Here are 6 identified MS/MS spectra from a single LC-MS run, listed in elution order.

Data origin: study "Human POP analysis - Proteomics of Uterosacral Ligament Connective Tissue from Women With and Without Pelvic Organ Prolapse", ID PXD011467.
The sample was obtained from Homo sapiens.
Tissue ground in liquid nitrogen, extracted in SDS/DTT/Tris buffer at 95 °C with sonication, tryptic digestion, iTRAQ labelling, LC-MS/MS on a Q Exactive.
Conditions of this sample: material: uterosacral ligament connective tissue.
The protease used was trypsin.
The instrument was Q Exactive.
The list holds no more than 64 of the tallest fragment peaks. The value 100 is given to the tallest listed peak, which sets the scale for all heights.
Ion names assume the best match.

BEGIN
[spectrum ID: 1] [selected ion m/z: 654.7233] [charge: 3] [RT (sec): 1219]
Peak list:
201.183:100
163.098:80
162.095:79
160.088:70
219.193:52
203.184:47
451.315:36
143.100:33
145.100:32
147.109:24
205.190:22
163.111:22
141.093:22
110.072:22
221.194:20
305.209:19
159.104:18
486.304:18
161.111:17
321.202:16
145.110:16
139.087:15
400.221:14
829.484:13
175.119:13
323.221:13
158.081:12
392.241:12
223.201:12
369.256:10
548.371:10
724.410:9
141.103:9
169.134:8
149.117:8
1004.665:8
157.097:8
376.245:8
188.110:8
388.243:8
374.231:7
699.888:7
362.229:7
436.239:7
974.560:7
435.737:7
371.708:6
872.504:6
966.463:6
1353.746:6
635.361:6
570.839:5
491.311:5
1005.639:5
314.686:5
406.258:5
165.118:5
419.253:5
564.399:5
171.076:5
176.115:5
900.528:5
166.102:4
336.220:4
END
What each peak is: y1 +K(itraq8) (451.315), y2 +I (564.399), b1 2+ +(itraq8)-K(itraq8) (369.256), b5 2+ (570.839), b6 2+ +E (635.361), b7 2+ +E (699.888), intact tag (305.209)
Best match: (itraq8)-K(itraq8)SSTQEEIK(itraq8)
Estimated confidence: probable
Other candidates: none in contention
Modified residues: an iTRAQ 8-plex tag on the N-terminus, an iTRAQ 8-plex tag on K1 and an iTRAQ 8-plex tag on K9 | Explained intensity: 8%

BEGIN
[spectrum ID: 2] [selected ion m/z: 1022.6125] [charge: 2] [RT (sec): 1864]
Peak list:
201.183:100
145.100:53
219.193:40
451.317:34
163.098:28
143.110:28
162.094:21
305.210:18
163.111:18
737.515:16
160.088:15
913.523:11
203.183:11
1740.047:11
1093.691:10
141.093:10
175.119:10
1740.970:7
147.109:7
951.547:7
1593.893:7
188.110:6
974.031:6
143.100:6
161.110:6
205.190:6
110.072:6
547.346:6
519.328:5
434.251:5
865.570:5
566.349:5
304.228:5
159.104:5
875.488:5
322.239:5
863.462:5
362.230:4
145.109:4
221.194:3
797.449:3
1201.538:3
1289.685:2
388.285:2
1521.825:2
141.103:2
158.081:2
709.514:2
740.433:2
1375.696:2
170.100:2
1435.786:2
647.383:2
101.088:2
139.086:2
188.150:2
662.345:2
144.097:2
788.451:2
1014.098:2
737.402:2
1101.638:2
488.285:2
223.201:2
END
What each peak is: y1 +K(itraq8) (451.317), y2 +D (566.349), y4 +GN (737.402), y6 +TL (951.547), b1 +(itraq8)-K(itraq8) (737.515), b2 +Q (865.570), b4 +LD (1093.691), b9 (1593.893), b9 2+ (797.449), y9-H2O (1289.685), b9-H2O 2+ (788.451), a1 (709.514), prec-NH3 2+ (1014.098), intact tag (305.210)
Best match: (itraq8)-K(itraq8)QLDTLGNDK(itraq8)
Estimated confidence: secure
Other candidates: none in contention
Modified residues: an iTRAQ 8-plex tag on the N-terminus, an iTRAQ 8-plex tag on K1 and an iTRAQ 8-plex tag on K10 | Explained intensity: 19%

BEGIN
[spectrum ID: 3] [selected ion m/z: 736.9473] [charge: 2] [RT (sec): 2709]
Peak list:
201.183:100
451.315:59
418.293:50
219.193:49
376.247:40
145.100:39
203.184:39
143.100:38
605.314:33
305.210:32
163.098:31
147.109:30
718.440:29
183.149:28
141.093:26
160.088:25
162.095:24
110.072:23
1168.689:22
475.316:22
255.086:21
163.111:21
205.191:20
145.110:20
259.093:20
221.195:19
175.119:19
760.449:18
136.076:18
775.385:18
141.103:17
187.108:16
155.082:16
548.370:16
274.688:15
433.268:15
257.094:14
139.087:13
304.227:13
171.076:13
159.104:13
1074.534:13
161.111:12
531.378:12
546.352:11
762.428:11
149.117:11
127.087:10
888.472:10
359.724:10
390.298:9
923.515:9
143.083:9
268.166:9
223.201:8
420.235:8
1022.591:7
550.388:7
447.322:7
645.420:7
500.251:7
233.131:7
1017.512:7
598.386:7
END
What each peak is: y1 +K(itraq8) (451.315), y2 +F (598.386), b1 +(itraq8)-A (376.247), b2 +V (475.316), b3 +A (546.352), b5 +SE (762.428), b7 +IF (1022.591), a2 (447.322), intact tag (305.210)
Best match: (itraq8)-AVASEIFK(itraq8)
Estimated confidence: probable
Other candidates: (itraq8)-LINDYVK(itraq8), outside chance
Different peptides fit this precursor.
Modified residues: an iTRAQ 8-plex tag on the N-terminus and an iTRAQ 8-plex tag on K8 | Explained intensity: 15%

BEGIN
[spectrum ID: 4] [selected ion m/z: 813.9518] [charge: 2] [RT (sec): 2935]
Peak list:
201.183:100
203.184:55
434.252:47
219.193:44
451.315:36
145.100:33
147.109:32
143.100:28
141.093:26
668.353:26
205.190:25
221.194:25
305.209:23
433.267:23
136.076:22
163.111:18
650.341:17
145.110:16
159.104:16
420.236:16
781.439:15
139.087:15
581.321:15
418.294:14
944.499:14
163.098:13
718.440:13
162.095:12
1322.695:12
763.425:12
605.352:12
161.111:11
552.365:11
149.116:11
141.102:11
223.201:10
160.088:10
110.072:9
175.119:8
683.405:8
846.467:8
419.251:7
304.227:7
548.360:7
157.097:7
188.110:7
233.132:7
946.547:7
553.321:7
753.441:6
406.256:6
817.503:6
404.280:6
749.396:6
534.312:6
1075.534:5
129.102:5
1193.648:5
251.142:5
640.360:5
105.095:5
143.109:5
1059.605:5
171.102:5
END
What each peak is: y1 +K(itraq8) (451.315), y2 +T (552.365), y3 +M (683.405), y4 +Y (846.467), y7 +FSI (1193.648), b1 +(itraq8)-E (434.252), b2 +F (581.321), b3 +S (668.353), b4 +I (781.439), b5 +Y (944.499), b6 +M (1075.534), b3-H2O (650.341), b4-H2O (763.425), a1 (406.256), a2 (553.321), a3 (640.360), a4 (753.441), Imm-Y (136.076), intact tag (305.209)
Best match: (itraq8)-EFSIYMTK(itraq8)
Estimated confidence: secure
Other candidates: none in contention
Modified residues: an iTRAQ 8-plex tag on the N-terminus and an iTRAQ 8-plex tag on K8 | Explained intensity: 28%

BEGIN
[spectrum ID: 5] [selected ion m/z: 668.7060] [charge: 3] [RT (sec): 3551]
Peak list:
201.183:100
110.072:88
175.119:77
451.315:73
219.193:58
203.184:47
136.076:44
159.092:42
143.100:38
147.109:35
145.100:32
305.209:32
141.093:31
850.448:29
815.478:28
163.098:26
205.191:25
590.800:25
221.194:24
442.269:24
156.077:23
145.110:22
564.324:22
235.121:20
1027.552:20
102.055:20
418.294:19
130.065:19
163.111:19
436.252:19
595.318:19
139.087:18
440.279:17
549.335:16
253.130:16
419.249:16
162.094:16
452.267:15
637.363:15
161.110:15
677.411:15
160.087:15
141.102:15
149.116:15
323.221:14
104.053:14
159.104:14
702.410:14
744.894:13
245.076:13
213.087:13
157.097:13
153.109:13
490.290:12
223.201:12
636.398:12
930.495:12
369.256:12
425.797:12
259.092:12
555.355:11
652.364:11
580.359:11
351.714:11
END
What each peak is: y1 +R (175.119), y6 (815.478), y7 +D (930.495), y8 +P (1027.552), b3 +(itraq8)-FAN (637.363), b8 2+ (595.318), b10 2+ +LW (744.894), Imm-E (102.055), Imm-W (159.092)
Best match: (itraq8)-FANSPRPDLWVLER
Estimated confidence: probable
Other candidates: none in contention
Modified residues: an iTRAQ 8-plex tag on the N-terminus | Explained intensity: 16%

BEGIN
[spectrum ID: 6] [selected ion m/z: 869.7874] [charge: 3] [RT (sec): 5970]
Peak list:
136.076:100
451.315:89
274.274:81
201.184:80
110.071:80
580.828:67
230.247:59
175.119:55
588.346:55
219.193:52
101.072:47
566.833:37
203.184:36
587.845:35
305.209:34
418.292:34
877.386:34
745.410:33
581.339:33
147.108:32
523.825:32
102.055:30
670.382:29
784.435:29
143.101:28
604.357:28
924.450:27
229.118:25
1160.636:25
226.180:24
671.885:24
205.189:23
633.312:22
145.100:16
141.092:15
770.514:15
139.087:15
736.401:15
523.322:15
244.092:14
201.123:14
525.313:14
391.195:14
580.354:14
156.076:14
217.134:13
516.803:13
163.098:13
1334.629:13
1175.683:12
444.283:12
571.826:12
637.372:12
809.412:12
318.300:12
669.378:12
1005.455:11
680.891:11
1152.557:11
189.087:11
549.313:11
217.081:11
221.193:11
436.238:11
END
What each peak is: y1 +R (175.119), y3 +SE (391.195), y5 +LE (633.312), y7 +ED (877.386), y8 +Q (1005.455), y11 +SEL (1334.629), b1 +(itraq8)-I (418.292), b6 2+ (516.803), b7 +Q (1160.636), b7 2+ (580.828), b8 2+ +I (637.372), b9 2+ +S (680.891), b10 2+ +E (745.410), b7-H2O 2+ (571.826), b9-H2O 2+ (671.885), b10-H2O 2+ (736.401), Imm-Q (101.072), Imm-E (102.055)
Best match: (itraq8)-IRELESQISELQEDLESER
Estimated confidence: secure
Other candidates: none in contention
Modified residues: an iTRAQ 8-plex tag on the N-terminus | Explained intensity: 26%